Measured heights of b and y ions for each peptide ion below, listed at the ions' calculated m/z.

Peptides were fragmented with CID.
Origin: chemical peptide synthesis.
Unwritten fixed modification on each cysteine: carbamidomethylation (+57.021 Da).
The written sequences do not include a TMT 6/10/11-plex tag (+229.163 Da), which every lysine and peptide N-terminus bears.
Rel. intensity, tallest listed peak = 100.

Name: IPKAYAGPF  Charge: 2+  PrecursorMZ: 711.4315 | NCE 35
{263.139, 6.0%} <y_2>
{320.160, 3.0%} <y_3>
{343.254, 32.0%} <b_1>
{434.805, 6.0%} <b_4^2>
{516.336, 29.0%} <b_5^2>
{540.308, 7.0%} <y_8^2>
{551.855, 43.0%} <b_6^2>
{554.261, 1.0%} <y_5>
{580.366, 38.0%} <b_7^2>
{628.892, 24.0%} <b_8^2>
{797.565, 2.0%} <b_3>
{868.602, 3.0%} <b_4>
{982.556, 2.0%} <y_7>
{1031.665, 4.0%} <b_5>
{1079.609, 100.0%} <y_8>
{1102.703, 5.0%} <b_6>
{1159.724, 8.0%} <b_7>

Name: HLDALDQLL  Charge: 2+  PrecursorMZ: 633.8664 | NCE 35
{245.186, 1.0%} <y_2>
{333.692, 2.0%} <b_4^2>
{373.245, 1.0%} <y_3>
{390.234, 2.0%} <b_5^2>
{447.748, 12.0%} <b_6^2>
{480.313, 1.0%} <b_2>
{488.271, 1.0%} <y_4>
{511.777, 100.0%} <b_7^2>
{568.319, 95.0%} <b_8^2>
{595.340, 2.0%} <b_3>
{666.377, 3.0%} <b_4>
{779.461, 8.0%} <b_5>
{894.488, 7.0%} <b_6>
{1022.547, 7.0%} <b_7>

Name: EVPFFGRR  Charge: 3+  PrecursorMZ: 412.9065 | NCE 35
{175.119, 21.0%} <y_1>
{194.624, 2.0%} <y_3^2>
{268.159, 18.0%} <y_4^2>
{331.220, 5.0%} <y_2>
{341.693, 2.0%} <y_5^2>
{359.213, 23.0%} <b_1>
{388.242, 23.0%} <y_3>
{390.219, 22.0%} <y_6^2>
{439.753, 44.0%} <y_7^2>
{458.281, 100.0%} <b_2>
{531.800, 25.0%} <b_7^2>
{535.310, 21.0%} <y_4>
{555.334, 4.0%} <b_3>
{682.378, 4.0%} <y_5>
{702.402, 29.0%} <b_4>
{779.431, 2.0%} <y_6>
{849.471, 2.0%} <b_5>
{906.492, 1.0%} <b_6>

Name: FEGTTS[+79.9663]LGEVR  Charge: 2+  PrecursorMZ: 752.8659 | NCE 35
{274.187, 67.0%} <y_2>
{287.171, 4.0%} <y_5^2>
{377.239, 31.0%} <b_1>
{403.230, 8.0%} <y_3>
{460.251, 35.0%} <y_4>
{471.718, 6.0%} <y_8^2>
{500.229, 5.0%} <y_9^2>
{506.281, 56.0%} <b_2>
{563.303, 11.0%} <b_3>
{564.750, 8.0%} <y_10^2>
{573.336, 100.0%} <y_5>
{664.350, 22.0%} <b_4>
{740.334, 13.0%} <y_6>
{765.398, 9.0%} <b_5>
{841.382, 8.0%} <y_7>
{932.396, 11.0%} <b_6>
{942.429, 5.0%} <y_8>
{999.451, 29.0%} <y_9>
{1045.480, 2.0%} <b_7>
{1102.502, 8.0%} <b_8>
{1128.493, 21.0%} <y_10>
{1231.545, 46.0%} <b_9>
{1330.613, 30.0%} <b_10>

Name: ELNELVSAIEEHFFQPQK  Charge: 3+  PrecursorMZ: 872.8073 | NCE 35
{301.197, 2.0%} <y_3^2>
{359.213, 3.0%} <b_1>
{376.276, 19.0%} <y_1>
{472.297, 1.0%} <b_2>
{504.334, 4.0%} <y_2>
{580.824, 9.0%} <y_7^2>
{586.340, 5.0%} <b_3>
{601.387, 100.0%} <y_3>
{645.346, 5.0%} <y_8^2>
{709.867, 2.0%} <y_9^2>
{715.382, 10.0%} <b_4>
{729.446, 13.0%} <y_4>
{766.409, 3.0%} <y_10^2>
{797.420, 54.0%} <b_12^2>
{801.927, 2.0%} <y_11^2>
{828.466, 12.0%} <b_5>
{845.444, 10.0%} <y_12^2>
{876.514, 2.0%} <y_5>
{927.535, 9.0%} <b_6>
{944.488, 33.0%} <b_14^2>
{1008.517, 95.0%} <b_15^2>
{1014.567, 4.0%} <b_7>
{1016.041, 4.0%} <y_15^2>
{1023.582, 22.0%} <y_6>
{1057.044, 2.0%} <b_16^2>
{1073.062, 1.0%} <y_16^2>
{1085.604, 9.0%} <b_8>
{1121.073, 5.0%} <b_17^2>
{1129.605, 2.0%} <y_17^2>
{1160.641, 8.0%} <y_7>
{1198.688, 11.0%} <b_9>
{1289.684, 3.0%} <y_8>
{1327.731, 11.0%} <b_10>
{1418.727, 2.0%} <y_9>
{1456.773, 19.0%} <b_11>

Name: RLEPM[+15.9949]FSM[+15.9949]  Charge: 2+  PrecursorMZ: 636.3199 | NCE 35
{253.085, 8.2%} <y_2>
{363.229, 1.6%} <b_4^2>
{386.271, 11.5%} <b_1>
{400.154, 6.6%} <y_3>
{436.747, 4.9%} <b_5^2>
{499.355, 13.1%} <b_2>
{510.281, 13.1%} <b_6^2>
{547.189, 3.3%} <y_4>
{553.797, 62.3%} <b_7^2>
{628.398, 100.0%} <b_3>
{644.242, 24.6%} <y_5>
{773.284, 1.6%} <y_6>
{872.486, 6.6%} <b_5>
{1019.555, 6.6%} <b_6>
{1106.587, 9.8%} <b_7>

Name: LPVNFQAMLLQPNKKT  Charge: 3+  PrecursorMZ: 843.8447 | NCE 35
{343.254, 15.0%} <b_1>
{477.323, 2.0%} <y_2>
{523.342, 25.0%} <y_5^2>
{539.375, 7.0%} <b_3>
{587.371, 7.0%} <y_6^2>
{643.913, 4.0%} <y_7^2>
{653.418, 21.0%} <b_4>
{700.456, 4.0%} <y_8^2>
{765.976, 4.0%} <y_9^2>
{800.487, 6.0%} <b_5>
{801.494, 9.0%} <y_10^2>
{865.524, 4.0%} <y_11^2>
{928.545, 6.0%} <b_6>
{939.058, 5.0%} <y_12^2>
{948.624, 3.0%} <y_4>
{996.079, 5.0%} <y_13^2>
{999.582, 13.0%} <b_7>
{1027.105, 2.0%} <b_14^2>
{1045.677, 73.0%} <y_5>
{1094.140, 100.0%} <y_15^2>
{1130.623, 12.0%} <b_8>
{1173.736, 11.0%} <y_6>
{1243.707, 7.0%} <b_9>
{1286.820, 10.0%} <y_7>
{1356.791, 6.0%} <b_10>
{1399.904, 4.0%} <y_8>
{1484.850, 5.0%} <b_11>
{1530.944, 2.0%} <y_9>
{1601.981, 1.0%} <y_10>

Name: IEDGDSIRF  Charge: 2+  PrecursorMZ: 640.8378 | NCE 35
{322.187, 2.0%} <y_2>
{343.254, 8.0%} <b_1>
{435.271, 3.0%} <y_3>
{472.297, 15.0%} <b_2>
{522.303, 100.0%} <y_4>
{558.298, 51.0%} <b_8^2>
{587.324, 91.0%} <b_3>
{694.352, 71.0%} <y_6>
{759.372, 98.0%} <b_5>
{809.379, 9.0%} <y_7>
{846.404, 13.0%} <b_6>
{938.421, 11.0%} <y_8>
{959.488, 9.0%} <b_7>

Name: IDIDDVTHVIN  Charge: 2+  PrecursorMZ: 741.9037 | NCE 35
{458.281, 2.0%} <b_2>
{482.272, 2.0%} <y_4>
{569.801, 67.0%} <b_8^2>
{571.365, 9.0%} <b_3>
{583.320, 4.0%} <y_5>
{619.335, 100.0%} <b_9^2>
{675.877, 74.0%} <b_10^2>
{682.388, 2.0%} <y_6>
{686.392, 4.0%} <b_4>
{797.415, 1.0%} <y_7>
{801.419, 8.0%} <b_5>
{900.488, 5.0%} <b_6>
{1001.535, 11.0%} <b_7>
{1025.526, 2.0%} <y_9>
{1138.594, 2.0%} <b_8>

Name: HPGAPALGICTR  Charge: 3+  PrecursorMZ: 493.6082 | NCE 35
{175.119, 3.8%} <y_1>
{232.645, 2.5%} <b_2^2>
{261.155, 17.5%} <b_3^2>
{275.144, 2.5%} <y_4^2>
{276.167, 2.5%} <y_2>
{296.674, 33.7%} <b_4^2>
{345.200, 8.8%} <b_5^2>
{360.197, 8.8%} <y_6^2>
{367.229, 51.3%} <b_1>
{380.719, 72.5%} <b_6^2>
{395.716, 2.5%} <y_7^2>
{436.197, 20.0%} <y_3>
{437.261, 98.7%} <b_7^2>
{444.242, 86.2%} <y_8^2>
{464.282, 3.8%} <b_2>
{465.772, 38.7%} <b_8^2>
{479.761, 22.5%} <y_9^2>
{508.271, 3.8%} <y_10^2>
{521.303, 5.0%} <b_3>
{522.314, 8.8%} <b_9^2>
{549.281, 18.8%} <y_4>
{556.798, 65.0%} <y_11^2>
{592.340, 82.5%} <b_4>
{602.329, 10.0%} <b_10^2>
{606.303, 100.0%} <y_5>
{652.853, 5.0%} <b_11^2>
{719.387, 31.2%} <y_6>
{760.430, 6.2%} <b_6>
{790.424, 7.5%} <y_7>
{887.477, 18.8%} <y_8>
{930.536, 1.2%} <b_8>